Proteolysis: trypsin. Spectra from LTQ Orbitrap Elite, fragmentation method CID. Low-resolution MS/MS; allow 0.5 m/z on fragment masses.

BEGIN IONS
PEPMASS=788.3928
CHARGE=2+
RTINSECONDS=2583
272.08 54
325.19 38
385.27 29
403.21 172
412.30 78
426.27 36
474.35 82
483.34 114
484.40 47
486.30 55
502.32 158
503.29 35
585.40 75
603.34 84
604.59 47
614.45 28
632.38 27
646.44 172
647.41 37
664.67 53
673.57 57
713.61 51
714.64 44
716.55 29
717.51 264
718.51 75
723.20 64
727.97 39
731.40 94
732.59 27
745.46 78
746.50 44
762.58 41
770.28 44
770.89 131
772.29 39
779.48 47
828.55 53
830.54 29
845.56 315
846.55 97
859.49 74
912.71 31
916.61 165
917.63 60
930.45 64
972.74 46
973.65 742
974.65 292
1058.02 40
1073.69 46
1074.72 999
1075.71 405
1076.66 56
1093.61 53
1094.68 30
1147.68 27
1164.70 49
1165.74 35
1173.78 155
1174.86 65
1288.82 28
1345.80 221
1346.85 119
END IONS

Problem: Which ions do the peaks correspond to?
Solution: 325.19 -> y3 +TAK(+6.02), 412.30 -> y4 +S, 483.34 -> y5 +A, 646.44 -> y6 +Y, 717.51 -> y7 +A, 845.56 -> y8 +Q, 916.61 -> y9 +A, 973.65 -> y10 +G, 1074.72 -> y11 +T, 1173.78 -> y12 +V, 1288.82 -> y13 +D, 1345.80 -> y14 +G, 673.57 -> y14++, 403.21 -> b4, 502.32 -> b5 +V, 603.34 -> b6 +T, 731.40 -> b8 +GA, 859.49 -> b9 +Q, 930.45 -> b10 +A, 1093.61 -> b11 +Y, 1164.70 -> b12 +A, 828.55 -> y8-NH3, 385.27 -> b4-H2O, 585.40 -> b6-H2O, 1147.68 -> b12-NH3, 474.35 -> a5, 632.38 -> a7, 779.48 -> prec-H2O++, 503.29 -> b5 13C, 647.41 -> y6 13C, 718.51 -> y7 13C, 732.59 -> b8 13C, 846.55 -> y8 13C, 917.63 -> y9 13C, 974.65 -> y10 13C, 1075.71 -> y11 13C, 1094.68 -> b11 13C, 1165.74 -> b12 13C, 1174.86 -> y12 13C, 1346.85 -> y14 13C

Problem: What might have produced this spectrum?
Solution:
- MVGDVTGAQAYASTAK(+6.02)	very strong

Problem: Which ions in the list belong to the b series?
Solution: b4, b5, b6, b8, b9, b10, b11 and b12.